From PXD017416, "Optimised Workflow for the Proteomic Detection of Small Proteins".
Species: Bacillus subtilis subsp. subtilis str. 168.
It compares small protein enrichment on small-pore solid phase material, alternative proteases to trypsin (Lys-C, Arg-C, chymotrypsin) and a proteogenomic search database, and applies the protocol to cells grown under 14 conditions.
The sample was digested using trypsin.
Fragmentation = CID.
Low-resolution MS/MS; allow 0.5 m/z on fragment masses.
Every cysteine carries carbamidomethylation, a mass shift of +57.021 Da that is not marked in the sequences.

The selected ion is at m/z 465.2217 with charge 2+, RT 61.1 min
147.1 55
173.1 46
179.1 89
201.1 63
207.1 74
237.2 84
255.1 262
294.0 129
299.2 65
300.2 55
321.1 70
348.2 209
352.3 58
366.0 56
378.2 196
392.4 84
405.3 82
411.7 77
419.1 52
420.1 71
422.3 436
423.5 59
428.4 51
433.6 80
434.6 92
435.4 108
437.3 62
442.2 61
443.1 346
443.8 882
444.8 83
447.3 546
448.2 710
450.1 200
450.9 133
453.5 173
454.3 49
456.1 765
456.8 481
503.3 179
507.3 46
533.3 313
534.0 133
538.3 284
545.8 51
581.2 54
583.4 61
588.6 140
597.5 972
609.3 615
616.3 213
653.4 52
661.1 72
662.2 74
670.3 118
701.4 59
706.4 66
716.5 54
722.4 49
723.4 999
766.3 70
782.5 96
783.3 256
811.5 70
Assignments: {"y1": 147.1, "y4": 538.3, "y5": 609.3, "y6": 723.4, "b1": 207.1, "b2": 321.1, "b4": 507.3, "b5": 670.3, "b6": 783.3, "y3-H2O": 405.3, "y6-NH3": 706.4, "b6-NH3": 766.3, "a1": 179.1, "precursor-H2O^2": 456.1}
Match: [Carbamyl]-YNADYIK
Match confidence: good, 85%
Monoisotopic mass: 928.4290 Da
Bonds covered: 6 of 6
Protein's organism: Bacillus subtilis